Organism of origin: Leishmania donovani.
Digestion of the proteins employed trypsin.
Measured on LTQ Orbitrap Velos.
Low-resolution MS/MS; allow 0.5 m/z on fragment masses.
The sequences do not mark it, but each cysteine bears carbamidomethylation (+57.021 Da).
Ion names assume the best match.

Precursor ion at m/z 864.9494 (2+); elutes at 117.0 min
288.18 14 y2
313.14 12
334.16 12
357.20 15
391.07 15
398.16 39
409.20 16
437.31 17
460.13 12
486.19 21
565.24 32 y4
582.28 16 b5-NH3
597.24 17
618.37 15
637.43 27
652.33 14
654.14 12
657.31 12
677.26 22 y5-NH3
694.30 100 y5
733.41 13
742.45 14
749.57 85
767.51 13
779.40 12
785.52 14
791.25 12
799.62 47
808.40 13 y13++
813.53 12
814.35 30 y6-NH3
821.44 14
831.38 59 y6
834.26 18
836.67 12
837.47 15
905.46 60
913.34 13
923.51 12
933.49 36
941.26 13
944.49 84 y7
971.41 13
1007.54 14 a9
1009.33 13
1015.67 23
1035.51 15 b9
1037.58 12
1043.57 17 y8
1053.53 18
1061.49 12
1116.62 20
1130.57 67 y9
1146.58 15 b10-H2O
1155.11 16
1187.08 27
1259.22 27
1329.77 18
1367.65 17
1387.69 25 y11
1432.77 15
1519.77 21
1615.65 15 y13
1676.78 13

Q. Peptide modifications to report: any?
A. None to report.

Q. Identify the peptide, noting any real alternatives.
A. IPMQESVLHENYLR
Confidence in the match: high, 99%

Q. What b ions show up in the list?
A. b9.

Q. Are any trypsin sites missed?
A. There are none.

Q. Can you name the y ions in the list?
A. y2, y4, y5, y6, y7, y8, y9, y11 and y13.